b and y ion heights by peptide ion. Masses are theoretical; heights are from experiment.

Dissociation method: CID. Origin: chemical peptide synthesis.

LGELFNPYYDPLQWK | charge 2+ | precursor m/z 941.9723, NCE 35
mz[300.155]=3 b3
mz[333.192]=5 y2
mz[413.239]=3 b4
mz[461.251]=3 y3
mz[475.243]=1 y7^2+
mz[556.774]=1 y8^2+
mz[560.308]=6 b5
mz[574.335]=1 y4
mz[605.301]=1 y9^2+
mz[662.322]=1 y10^2+
mz[671.388]=40 y5
mz[674.351]=15 b6
mz[771.404]=2 b7
mz[786.414]=21 y6
mz[792.398]=2 y12^2+
mz[856.920]=2 y13^2+
mz[885.430]=1 y14^2+
mz[934.467]=2 b8
mz[949.478]=5 y7
mz[1097.530]=10 b9
mz[1112.541]=6 y8
mz[1209.594]=100 y9
mz[1212.557]=23 b10
mz[1309.610]=1 b11
mz[1323.637]=40 y10
mz[1422.694]=3 b12
mz[1470.705]=12 y11
mz[1550.753]=7 b13
mz[1583.789]=1 y12
mz[1712.832]=1 y13
mz[1736.832]=3 b14

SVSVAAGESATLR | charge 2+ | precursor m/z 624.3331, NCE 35
mz[175.119]=1 y1
mz[187.108]=3 b2
mz[274.140]=3 b3
mz[288.203]=7 y2
mz[367.196]=1 y7^2+
mz[373.208]=3 b4
mz[389.251]=26 y3
mz[438.233]=3 y9^2+
mz[444.245]=11 b5
mz[460.288]=21 y4
mz[487.767]=4 y10^2+
mz[515.282]=16 b6
mz[531.283]=33 y11^2+
mz[547.320]=26 y5
mz[572.304]=5 b7
mz[676.362]=18 y6
mz[701.346]=7 b8
mz[733.384]=100 y7
mz[788.378]=10 b9
mz[804.421]=54 y8
mz[859.416]=8 b10
mz[875.458]=47 y9
mz[960.463]=5 b11
mz[974.527]=6 y10
mz[1061.559]=16 y11
mz[1073.547]=3 b12
mz[1160.627]=1 y12

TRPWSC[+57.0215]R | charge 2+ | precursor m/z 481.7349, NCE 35
mz[175.119]=6 y1
mz[258.156]=24 b2
mz[271.148]=1 b4^2+
mz[304.634]=1 y4^2+
mz[314.664]=1 b5^2+
mz[335.150]=1 y2
mz[353.160]=17 y5^2+
mz[355.209]=1 b3
mz[422.182]=9 y3
mz[431.211]=8 y6^2+
mz[541.288]=5 b4
mz[608.261]=4 y4
mz[628.320]=5 b5
mz[705.314]=100 y5
mz[788.351]=8 b6

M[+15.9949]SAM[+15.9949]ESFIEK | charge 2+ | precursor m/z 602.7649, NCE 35
mz[235.075]=46 b2
mz[276.155]=36 y2
mz[306.112]=22 b3
mz[312.174]=1 y5^2+
mz[389.239]=32 y3
mz[450.213]=6 y7^2+
mz[453.147]=19 b4
mz[485.731]=9 y8^2+
mz[529.247]=4 y9^2+
mz[536.308]=24 y4
mz[582.190]=19 b5
mz[623.340]=69 y5
mz[669.222]=7 b6
mz[752.383]=72 y6
mz[816.290]=9 b7
mz[899.418]=100 y7
mz[929.374]=26 b8
mz[970.455]=81 y8
mz[1057.487]=19 y9
mz[1058.417]=29 b9

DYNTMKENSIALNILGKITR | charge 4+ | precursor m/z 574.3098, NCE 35
mz[173.120]=1 y4^3+
mz[175.119]=8 y1
mz[192.127]=1 y5^3+
mz[195.129]=1 y3^2+
mz[259.176]=4 y4^2+
mz[267.517]=1 y7^3+
mz[276.167]=4 y2
mz[279.098]=31 b2
mz[287.687]=4 y5^2+
mz[305.531]=1 y8^3+
mz[343.226]=2 y9^3+
mz[344.229]=3 y6^2+
mz[366.905]=5 y10^3+
mz[377.165]=2 b6^2+
mz[389.251]=6 y3
mz[393.140]=10 b3
mz[404.599]=24 y11^3+
mz[433.610]=7 y12^3+
mz[441.687]=4 b7^2+
mz[457.793]=20 y8^2+
mz[471.624]=5 y13^3+
mz[494.188]=18 b4
mz[498.708]=10 b8^2+
mz[514.335]=55 y9^2+
mz[514.638]=55 y14^3+
mz[517.346]=9 y4
mz[542.224]=38 b9^2+
mz[557.337]=100 y15^3+
mz[574.367]=1 y5
mz[598.766]=29 b10^2+
mz[606.395]=54 y11^2+
mz[625.229]=23 b5
mz[634.700]=57 y17^3+
mz[649.911]=20 y12^2+
mz[687.451]=7 y6
mz[690.827]=7 b12^2+
mz[706.933]=18 y13^2+
mz[727.068]=5 y19^3+
mz[747.848]=11 b13^2+
mz[753.324]=6 b6
mz[771.454]=7 y14^2+
mz[800.535]=2 y7
mz[804.390]=6 b14^2+
mz[835.502]=2 y15^2+
mz[860.932]=4 b15^2+
mz[882.366]=4 b7
mz[889.443]=1 b16^2+
mz[914.578]=2 y8
mz[951.546]=1 y17^2+
mz[953.491]=1 b17^2+
mz[996.409]=4 b8
mz[1008.567]=1 y18^2+
mz[1027.662]=1 y9
mz[1060.556]=1 b19^2+
mz[1083.441]=17 b9
mz[1098.699]=1 y10
mz[1196.525]=1 b10
mz[1211.783]=1 y11
mz[1267.562]=1 b11
mz[1298.815]=1 y12

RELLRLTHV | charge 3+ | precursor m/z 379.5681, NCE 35
mz[118.086]=3 y1
mz[128.076]=1 y2^2+
mz[143.579]=1 b2^2+
mz[200.121]=1 b3^2+
mz[235.142]=1 y4^2+
mz[255.145]=2 y2
mz[286.151]=1 b2
mz[334.714]=8 b5^2+
mz[356.193]=1 y3
mz[369.735]=1 y6^2+
mz[391.256]=1 b6^2+
mz[399.235]=3 b3
mz[426.277]=2 y7^2+
mz[441.780]=29 b7^2+
mz[469.277]=2 y4
mz[490.798]=1 y8^2+
mz[510.309]=100 b8^2+
mz[512.319]=1 b4
mz[625.378]=1 y5
mz[668.420]=1 b5
mz[738.462]=1 y6
mz[781.504]=1 b6
mz[851.546]=1 y7
mz[882.552]=1 b7
mz[980.589]=1 y8

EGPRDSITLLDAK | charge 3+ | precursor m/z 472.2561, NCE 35
mz[147.113]=3 y1
mz[167.092]=1 y3^2+
mz[187.071]=8 b2
mz[218.150]=18 y2
mz[220.616]=1 b4^2+
mz[223.634]=1 y4^2+
mz[278.130]=2 b5^2+
mz[280.176]=6 y5^2+
mz[284.124]=1 b3
mz[321.646]=2 b6^2+
mz[330.700]=41 y6^2+
mz[333.177]=11 y3
mz[378.188]=13 b7^2+
mz[387.242]=4 y7^2+
mz[428.712]=10 b8^2+
mz[440.225]=1 b4
mz[446.261]=55 y4
mz[485.254]=4 b9^2+
mz[488.271]=1 y9^2+
mz[541.796]=3 b10^2+
mz[555.252]=1 b5
mz[559.345]=35 y5
mz[566.322]=1 y10^2+
mz[599.309]=15 b11^2+
mz[614.848]=3 y11^2+
mz[634.828]=1 b12^2+
mz[642.284]=4 b6
mz[643.359]=2 y12^2+
mz[660.393]=100 y6
mz[755.368]=8 b7
mz[773.477]=3 y7
mz[856.416]=2 b8
mz[860.509]=1 y8
mz[969.500]=1 b9
mz[975.536]=1 y9

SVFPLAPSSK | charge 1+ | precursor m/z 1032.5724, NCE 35
mz[321.177]=2 y3
mz[334.176]=1 b3
mz[418.230]=78 y4
mz[431.229]=2 b4
mz[489.267]=20 y5
mz[544.313]=2 b5
mz[602.351]=2 y6
mz[615.350]=17 b6
mz[699.404]=100 y7
mz[712.403]=1 b7
mz[799.435]=1 b8
mz[846.472]=44 y8
mz[886.467]=4 b9
mz[945.540]=1 y9

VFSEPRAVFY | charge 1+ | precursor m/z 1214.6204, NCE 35
mz[428.218]=1 y3
mz[463.219]=1 b4
mz[499.255]=1 y4
mz[560.271]=1 b5
mz[655.356]=1 y5
mz[716.373]=6 b6
mz[752.409]=100 y6
mz[787.410]=3 b7
mz[881.452]=1 y7
mz[886.478]=3 b8
mz[968.484]=2 y8
mz[1033.547]=10 b9
mz[1115.552]=1 y9

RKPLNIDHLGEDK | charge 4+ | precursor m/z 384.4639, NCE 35
mz[143.105]=1 b2^2+
mz[147.113]=9 y1
mz[191.632]=1 b3^2+
mz[233.454]=1 y6^3+
mz[241.494]=1 b6^3+
mz[248.174]=4 b4^2+
mz[262.140]=23 y2
mz[281.148]=28 y5^2+
mz[285.203]=4 b2
mz[305.195]=1 b5^2+
mz[309.491]=1 y8^3+
mz[325.523]=31 b8^3+
mz[349.677]=8 y6^2+
mz[361.737]=2 b6^2+
mz[363.217]=12 b9^3+
mz[391.182]=1 y3
mz[407.190]=3 y7^2+
mz[419.251]=25 b7^2+
mz[425.239]=55 b11^3+
mz[448.204]=63 y4
mz[463.581]=99 b12^3+
mz[463.733]=99 y8^2+
mz[487.780]=100 b8^2+
mz[495.340]=2 b4
mz[520.754]=9 y9^2+
mz[544.322]=5 b9^2+
mz[561.288]=15 y5
mz[572.833]=3 b10^2+
mz[577.296]=1 y10^2+
mz[609.383]=1 b5
mz[625.822]=2 y11^2+
mz[637.354]=3 b11^2+
mz[689.870]=1 y12^2+
mz[694.868]=1 b12^2+
mz[698.347]=1 y6
mz[722.467]=1 b6
mz[813.374]=1 y7
mz[837.494]=1 b7
mz[926.458]=1 y8
mz[974.553]=1 b8
mz[1087.637]=1 b9
mz[1153.585]=1 y10

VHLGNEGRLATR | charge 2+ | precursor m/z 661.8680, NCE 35
mz[237.135]=100 b2
mz[276.167]=15 y2
mz[325.666]=4 b6^2+
mz[337.209]=5 y6^2+
mz[347.204]=16 y3
mz[350.219]=62 b3
mz[354.177]=1 b7^2+
mz[407.240]=15 b4
mz[432.228]=8 b8^2+
mz[460.288]=41 y4
mz[487.262]=15 y9^2+
mz[521.283]=21 b5
mz[524.288]=15 b10^2+
mz[543.804]=90 y10^2+
mz[574.812]=13 b11^2+
mz[612.334]=76 y11^2+
mz[616.389]=40 y5
mz[650.326]=76 b6
mz[673.410]=28 y6
mz[707.347]=11 b7
mz[802.453]=14 y7
mz[863.448]=24 b8
mz[916.496]=17 y8
mz[973.517]=33 y9
mz[976.532]=13 b9
mz[1047.569]=14 b10
mz[1086.601]=25 y10
mz[1148.617]=36 b11

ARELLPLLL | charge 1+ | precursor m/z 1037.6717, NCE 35
mz[357.188]=18 b3
mz[358.270]=2 y3
mz[455.323]=49 y4
mz[470.272]=24 b4
mz[568.407]=7 y5
mz[583.356]=55 b5
mz[680.409]=3 b6
mz[793.493]=43 b7
mz[810.534]=1 y7
mz[906.577]=100 b8
mz[966.635]=5 y8